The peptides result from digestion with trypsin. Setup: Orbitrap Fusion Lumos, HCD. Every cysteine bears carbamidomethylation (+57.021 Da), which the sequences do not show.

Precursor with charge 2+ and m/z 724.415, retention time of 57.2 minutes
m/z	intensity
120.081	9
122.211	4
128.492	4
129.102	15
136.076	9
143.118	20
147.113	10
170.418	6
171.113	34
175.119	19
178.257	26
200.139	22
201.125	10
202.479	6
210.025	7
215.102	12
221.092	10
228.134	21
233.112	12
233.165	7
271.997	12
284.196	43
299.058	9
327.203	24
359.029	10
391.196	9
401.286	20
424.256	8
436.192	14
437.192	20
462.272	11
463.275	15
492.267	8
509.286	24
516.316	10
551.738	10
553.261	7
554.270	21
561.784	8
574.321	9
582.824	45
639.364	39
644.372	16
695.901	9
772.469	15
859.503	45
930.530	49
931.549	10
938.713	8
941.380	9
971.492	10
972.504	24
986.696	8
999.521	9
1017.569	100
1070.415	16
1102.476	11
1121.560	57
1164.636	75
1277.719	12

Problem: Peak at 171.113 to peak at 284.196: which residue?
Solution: The step is 113.083; leucine or isoleucine (L/I) has residue mass 113.084 and matches it.

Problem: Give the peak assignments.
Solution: y1 at 175.12 | y3 at 401.29 | y4 at 516.32 | y5 at 644.37 | y6 at 772.47 | y7 at 859.50 | y8 at 930.53 | y9 at 1017.57 | y9^2+ at 509.29 | y10 at 1164.64 | y10^2+ at 582.82 | y11 at 1277.72 | y11^2+ at 639.36 | y12^2+ at 695.90 | b2 at 171.11 | b3 at 284.20 | a2 at 143.12 | imm F at 120.08

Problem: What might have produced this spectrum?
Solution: GLLFSASKQDLLR (prob. 0.99)

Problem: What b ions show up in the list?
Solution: b2 and b3.

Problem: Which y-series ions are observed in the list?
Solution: y1, y3, y4, y5, y6, y7, y8, y9, y10, y11 and y12.

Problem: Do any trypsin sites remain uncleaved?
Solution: Yes; the enzyme missed 1, after K8.